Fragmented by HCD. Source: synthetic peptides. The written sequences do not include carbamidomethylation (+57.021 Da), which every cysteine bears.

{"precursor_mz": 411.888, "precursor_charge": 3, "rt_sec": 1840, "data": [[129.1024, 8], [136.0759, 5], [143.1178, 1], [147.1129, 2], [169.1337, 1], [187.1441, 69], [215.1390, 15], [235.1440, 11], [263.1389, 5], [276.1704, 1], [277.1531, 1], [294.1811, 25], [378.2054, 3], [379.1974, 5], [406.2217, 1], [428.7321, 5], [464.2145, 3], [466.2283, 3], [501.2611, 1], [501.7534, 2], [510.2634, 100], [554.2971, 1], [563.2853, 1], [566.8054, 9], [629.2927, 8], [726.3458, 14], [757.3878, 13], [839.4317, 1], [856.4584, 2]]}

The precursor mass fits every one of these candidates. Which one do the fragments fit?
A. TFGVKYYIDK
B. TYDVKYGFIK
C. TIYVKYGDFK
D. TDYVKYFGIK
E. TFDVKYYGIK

The peptide is TIYVKYGDFK (C).

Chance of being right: 0.99
Fragment matches: 147.1129: y1; 294.1811: y2; 466.2283: y4; 629.2927: y5; 757.3878: y6; 379.1974: y6^2; 856.4584: y7; 428.7321: y7^2; 510.2634: y8^2; 566.8054: y9^2; 215.1390: b2; 378.2054: b3; 129.1024: y1-H2O; 276.1704: y2-H2O; 277.1531: y2-NH3; 839.4317: y7-NH3; 501.2611: y8-H2O^2; 501.7534: y8-NH3^2; 187.1441: a2; 235.1440: YV-CO internal; 263.1389: YV internal; 464.2145: KYGD internal; 554.2971: YVKY internal; 136.0759: imm(Y)